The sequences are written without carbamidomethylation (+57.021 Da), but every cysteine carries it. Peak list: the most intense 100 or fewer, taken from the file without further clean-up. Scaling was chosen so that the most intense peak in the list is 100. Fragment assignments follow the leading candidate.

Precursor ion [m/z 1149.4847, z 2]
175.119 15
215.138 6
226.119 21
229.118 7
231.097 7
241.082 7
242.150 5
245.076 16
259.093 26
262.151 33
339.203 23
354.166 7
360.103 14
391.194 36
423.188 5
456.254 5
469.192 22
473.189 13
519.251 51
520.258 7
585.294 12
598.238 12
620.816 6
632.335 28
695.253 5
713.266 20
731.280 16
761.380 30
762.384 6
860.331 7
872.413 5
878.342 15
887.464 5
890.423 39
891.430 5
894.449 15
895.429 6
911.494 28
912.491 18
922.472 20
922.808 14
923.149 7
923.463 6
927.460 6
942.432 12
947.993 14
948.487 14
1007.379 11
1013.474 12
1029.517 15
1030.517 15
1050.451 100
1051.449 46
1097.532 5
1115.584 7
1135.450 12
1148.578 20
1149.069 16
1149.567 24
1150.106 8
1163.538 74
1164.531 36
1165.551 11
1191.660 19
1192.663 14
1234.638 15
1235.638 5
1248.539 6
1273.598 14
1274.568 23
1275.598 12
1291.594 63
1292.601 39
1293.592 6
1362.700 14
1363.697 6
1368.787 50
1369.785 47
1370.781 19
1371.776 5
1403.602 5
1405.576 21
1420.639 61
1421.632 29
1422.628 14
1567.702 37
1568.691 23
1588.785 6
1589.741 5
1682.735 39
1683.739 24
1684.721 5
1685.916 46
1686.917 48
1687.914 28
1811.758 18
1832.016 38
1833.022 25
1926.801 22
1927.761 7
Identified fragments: 1050.451 (y8), 1163.538 (y9), 1291.594 (y10), 1420.639 (y11), 519.251 (y4), 1051.449 (y8 M+1), 890.423 (y7), 1682.735 (y13), 1292.601 (y10 M+1), 1567.702 (y12), 391.194 (y3), 262.151 (y2), 761.380 (y6), 1421.632 (y11 M+1), 632.335 (y5), 259.093 (b2), 1683.739 (y13 M+1), 1274.568 (y10-NH3), 1926.801 (y15), 469.192 (b4-H2O), 713.266 (b6-H2O), 1811.758 (y14), 731.280 (b6), 245.076 (int. DE), 175.119 (y1), 878.342 (b7), 1422.628 (y11 M+2), 1273.598 (y10-H2O), 360.103 (int. DED), 473.189 (int. LDED), 598.238 (b5-H2O), 1135.450 (b9), 1007.379 (b8), 241.082 (b2-H2O), 229.118 (int. LD), 354.166 (b3-H2O), 860.331 (b7-H2O), 520.258 (y4 M+1), 231.097 (a2), 1248.539 (b10), 762.384 (y6 M+1), 242.150 (int. QL), 891.430 (y7 M+1), 872.413 (y7-H2O), 1403.602 (y11-NH3)
Peptide: EELDEDFEQLCEEIQESR, probability 0.99
Modified residues: only the fixed ones
Molecular formula: C94H144N24O41S
Monoisotopic mass: 2296.9642 Da
Bond coverage: 16 of 17
From protein: ATPase family AAA domain-containing protein 2 (ATAD2, Q6PL18)
Location: 1091-1108
Species: Homo sapiens

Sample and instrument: Organism(s): Homo sapiens. Sample conditions: run type: fraction series; strain: Hep3B; material: cells; health: hepatocellular carcinoma; method: Q Exactive, data-dependent LC-MS/MS; fraction: fraction 15. The fragments were produced by HCD.